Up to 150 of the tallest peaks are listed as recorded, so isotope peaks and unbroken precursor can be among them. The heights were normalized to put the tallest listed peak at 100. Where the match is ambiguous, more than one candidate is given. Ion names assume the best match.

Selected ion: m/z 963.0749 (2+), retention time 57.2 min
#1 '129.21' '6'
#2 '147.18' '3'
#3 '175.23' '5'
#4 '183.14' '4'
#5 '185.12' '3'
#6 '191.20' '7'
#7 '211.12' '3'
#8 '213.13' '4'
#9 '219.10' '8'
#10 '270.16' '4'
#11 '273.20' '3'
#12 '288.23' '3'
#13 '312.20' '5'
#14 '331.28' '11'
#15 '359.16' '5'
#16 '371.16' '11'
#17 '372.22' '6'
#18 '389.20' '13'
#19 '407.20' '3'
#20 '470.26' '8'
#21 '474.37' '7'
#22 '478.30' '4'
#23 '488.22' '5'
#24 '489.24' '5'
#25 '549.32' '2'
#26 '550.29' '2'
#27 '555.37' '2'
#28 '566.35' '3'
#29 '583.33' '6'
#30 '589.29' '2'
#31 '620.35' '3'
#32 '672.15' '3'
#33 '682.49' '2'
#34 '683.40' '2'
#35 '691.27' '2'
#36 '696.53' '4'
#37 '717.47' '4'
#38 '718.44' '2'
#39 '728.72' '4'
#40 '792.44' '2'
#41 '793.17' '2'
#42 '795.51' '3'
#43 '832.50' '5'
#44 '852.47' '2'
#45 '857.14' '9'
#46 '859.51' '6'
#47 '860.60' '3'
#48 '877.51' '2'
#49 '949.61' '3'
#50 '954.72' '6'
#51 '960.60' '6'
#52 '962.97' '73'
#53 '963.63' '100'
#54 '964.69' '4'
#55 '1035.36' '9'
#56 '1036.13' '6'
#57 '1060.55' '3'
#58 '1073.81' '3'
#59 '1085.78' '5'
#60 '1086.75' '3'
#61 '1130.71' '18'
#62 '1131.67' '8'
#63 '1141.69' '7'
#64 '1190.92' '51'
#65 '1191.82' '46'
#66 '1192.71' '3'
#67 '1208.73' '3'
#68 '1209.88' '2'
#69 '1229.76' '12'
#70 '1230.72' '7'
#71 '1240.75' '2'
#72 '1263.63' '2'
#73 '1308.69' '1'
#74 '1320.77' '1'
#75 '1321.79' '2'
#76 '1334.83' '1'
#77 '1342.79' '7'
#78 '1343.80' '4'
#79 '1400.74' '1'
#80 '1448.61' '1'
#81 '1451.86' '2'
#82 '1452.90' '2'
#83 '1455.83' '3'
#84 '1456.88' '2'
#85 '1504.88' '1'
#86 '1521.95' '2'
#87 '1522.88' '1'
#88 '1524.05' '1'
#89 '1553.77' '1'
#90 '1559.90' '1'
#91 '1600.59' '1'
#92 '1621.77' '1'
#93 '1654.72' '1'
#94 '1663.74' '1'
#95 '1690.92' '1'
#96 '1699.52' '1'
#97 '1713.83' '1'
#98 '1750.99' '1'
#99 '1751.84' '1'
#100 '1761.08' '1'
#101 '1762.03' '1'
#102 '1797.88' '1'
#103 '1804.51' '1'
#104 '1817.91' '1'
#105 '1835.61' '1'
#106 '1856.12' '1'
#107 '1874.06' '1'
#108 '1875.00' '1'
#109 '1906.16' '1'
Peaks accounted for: y1 (175.23), a2 (185.12), b2 (213.13), b4 (470.26), y4 (474.37), a5 (555.37), b5-NH3 (566.35), b5 (583.33), y5 (589.29), y12²⁺ (672.15), b6 (696.53), y6 (717.47), y6 M+1 (718.44), y13²⁺ (728.72), y14²⁺ (792.44), b7 (795.51), y7 (832.50), b8 (852.47), y15²⁺ (857.14), y8 (960.60), y9 (1073.81), y10 (1130.71), y10 M+1 (1131.67), b11 (1208.73), b11 M+1 (1209.88), y11 (1229.76), y11 M+1 (1230.72), y12 (1342.79), y12 M+1 (1343.80), b13 (1451.86), y13 (1455.83), y13 M+1 (1456.88)
Plausible peptides: {"VIEQLLVGLKDKDTVVR": "near certain"}
Chemical formula: C86H153N23O26
Monoisotopic mass: 1924.1357 Da
Error: -0.2 ppm
Matched intensity: 24%
Bonds covered: 13 of 16
Organism: Homo sapiens
Observed mass: 1924.135 Da
Residues the ladder does not order: V1-I2, T14-V16

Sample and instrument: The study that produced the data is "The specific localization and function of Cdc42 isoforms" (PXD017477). Sample from Homo sapiens. Recorded for this sample: strain: HEK; material: cell lysate; extract: GFP-Trap immunoprecipitation, on-bead trypsin/LysC digest; time: 2 days after transfection. Cleaved with trypsin. Mass spectrometer: Orbitrap Fusion. Fragmentation method: HCD. Fragment m/z values are accurate only to about 0.5.